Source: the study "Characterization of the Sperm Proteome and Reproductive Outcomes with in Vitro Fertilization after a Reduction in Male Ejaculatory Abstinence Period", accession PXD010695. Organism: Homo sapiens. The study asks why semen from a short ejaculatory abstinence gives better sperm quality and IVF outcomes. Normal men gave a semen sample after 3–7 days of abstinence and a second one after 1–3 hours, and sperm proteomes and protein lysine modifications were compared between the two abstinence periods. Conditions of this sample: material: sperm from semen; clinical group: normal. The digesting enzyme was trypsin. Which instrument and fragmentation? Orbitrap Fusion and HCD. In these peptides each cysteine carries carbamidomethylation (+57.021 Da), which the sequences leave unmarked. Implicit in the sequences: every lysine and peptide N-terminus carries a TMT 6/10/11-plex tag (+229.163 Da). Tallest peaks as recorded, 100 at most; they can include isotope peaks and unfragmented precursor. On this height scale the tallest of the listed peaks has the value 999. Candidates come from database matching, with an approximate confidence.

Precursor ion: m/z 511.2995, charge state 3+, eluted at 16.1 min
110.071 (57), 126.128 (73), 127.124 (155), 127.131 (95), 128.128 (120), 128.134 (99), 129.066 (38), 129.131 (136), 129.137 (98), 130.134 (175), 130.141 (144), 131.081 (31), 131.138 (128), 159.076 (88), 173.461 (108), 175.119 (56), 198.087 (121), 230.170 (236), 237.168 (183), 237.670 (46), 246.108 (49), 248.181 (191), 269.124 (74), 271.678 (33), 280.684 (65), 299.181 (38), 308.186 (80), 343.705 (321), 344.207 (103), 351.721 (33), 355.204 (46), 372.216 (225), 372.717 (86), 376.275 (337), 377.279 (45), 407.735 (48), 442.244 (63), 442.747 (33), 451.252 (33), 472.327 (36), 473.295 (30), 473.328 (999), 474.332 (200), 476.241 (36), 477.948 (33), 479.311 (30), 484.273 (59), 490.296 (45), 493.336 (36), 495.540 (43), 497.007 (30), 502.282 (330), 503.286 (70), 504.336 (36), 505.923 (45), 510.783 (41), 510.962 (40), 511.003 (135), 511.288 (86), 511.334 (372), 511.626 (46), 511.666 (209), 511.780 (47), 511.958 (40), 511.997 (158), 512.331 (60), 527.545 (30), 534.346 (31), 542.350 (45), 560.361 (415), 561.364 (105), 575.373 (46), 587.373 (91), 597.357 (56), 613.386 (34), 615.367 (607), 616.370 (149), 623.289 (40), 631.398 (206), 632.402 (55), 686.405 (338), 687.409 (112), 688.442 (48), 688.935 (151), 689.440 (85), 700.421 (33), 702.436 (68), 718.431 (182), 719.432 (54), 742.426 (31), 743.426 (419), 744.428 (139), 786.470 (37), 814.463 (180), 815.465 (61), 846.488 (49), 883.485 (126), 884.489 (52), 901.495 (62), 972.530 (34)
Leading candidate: GAGSIAGASASPK - 99%
Modified residues: only the fixed ones
Formula: C60[13C]8H116N16[15N]2O21
Error: -0.3 ppm
Backbone bonds with an ion: 9 of 12
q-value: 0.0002
Organism: Homo sapiens
Interpreted peaks:
y2	473.328
b5	615.367
b7	743.426
y3	560.361
b6	686.405
y1	376.275
b4	502.282
intact tag	230.170
y4	631.398
y2 isotope	474.332
y2²⁺	237.168
y5	718.431
b8	814.463
tag reporter	130.134
tag reporter	127.124
b5 isotope	616.370
tag reporter	130.141
b7 isotope	744.428
tag reporter	129.131
tag reporter	131.138
b9-H2O	883.485
tag reporter	128.128
b6 isotope	687.409
y3 isotope	561.364
tag reporter	128.134
tag reporter	129.137
tag reporter	127.131
a5	587.373
int(AS)	159.076
tag reporter	126.128
b4 isotope	503.286
y3²⁺	280.684
b9	901.495
b8 isotope	815.465
b4-H2O	484.273
b5-H2O	597.357
y4 isotope	632.402
y5 isotope	719.432
b9-H2O isotope	884.489
int(SAS)	246.108
y7	846.488
y2²⁺ isotope	237.670
y3-H2O	542.350
y1 isotope	377.279
int(AG)	129.066
a8	786.470
b10	972.530
y4-H2O	613.386
y5-H2O	700.421
y3-H2O²⁺	271.678
int(AS-CO)	131.081